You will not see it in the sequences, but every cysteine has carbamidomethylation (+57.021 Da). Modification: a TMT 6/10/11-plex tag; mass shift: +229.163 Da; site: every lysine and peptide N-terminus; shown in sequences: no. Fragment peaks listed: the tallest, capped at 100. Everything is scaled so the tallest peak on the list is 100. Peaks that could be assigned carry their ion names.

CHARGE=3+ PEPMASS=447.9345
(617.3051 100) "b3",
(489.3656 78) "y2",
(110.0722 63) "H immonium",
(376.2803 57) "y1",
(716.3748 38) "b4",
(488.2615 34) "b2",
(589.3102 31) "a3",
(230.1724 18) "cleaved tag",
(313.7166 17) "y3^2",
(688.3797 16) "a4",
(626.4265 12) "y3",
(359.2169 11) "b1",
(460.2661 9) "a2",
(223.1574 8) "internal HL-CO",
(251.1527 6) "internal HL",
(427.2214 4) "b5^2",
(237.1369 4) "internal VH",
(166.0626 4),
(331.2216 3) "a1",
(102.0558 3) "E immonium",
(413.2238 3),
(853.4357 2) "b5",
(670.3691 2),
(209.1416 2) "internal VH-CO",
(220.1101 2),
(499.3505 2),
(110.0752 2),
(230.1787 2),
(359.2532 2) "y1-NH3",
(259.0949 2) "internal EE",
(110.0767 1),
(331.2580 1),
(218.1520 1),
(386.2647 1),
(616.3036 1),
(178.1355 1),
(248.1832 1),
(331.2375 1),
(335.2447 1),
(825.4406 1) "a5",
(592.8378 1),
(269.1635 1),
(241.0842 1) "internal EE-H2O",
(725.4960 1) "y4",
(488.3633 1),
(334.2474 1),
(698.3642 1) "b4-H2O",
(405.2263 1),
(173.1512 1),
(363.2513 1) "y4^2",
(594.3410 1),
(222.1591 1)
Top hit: EEEVHLK - 99%
Modifications: only the fixed ones; Molecular formula: C54[13C]8H102N12[15N]2O18; Error: +8.3 ppm; Backbone bonds with an ion: 6 of 6; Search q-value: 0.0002; Protein: Hut operon positive regulatory protein (Dhaf_3396, B8FPI2); Species: Desulfitobacterium hafniense; Order taken from the database: none

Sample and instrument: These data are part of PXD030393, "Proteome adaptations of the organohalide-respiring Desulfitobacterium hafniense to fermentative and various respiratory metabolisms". The material is from Desulfitobacterium hafniense DCB-2. Recorded for this sample: strain: DCB-2; material: cells; extract: OFF-Gel peptide fraction; fraction: 02. Protease used: trypsin. Recorded with HCD fragmentation (instrument: Orbitrap Fusion Lumos).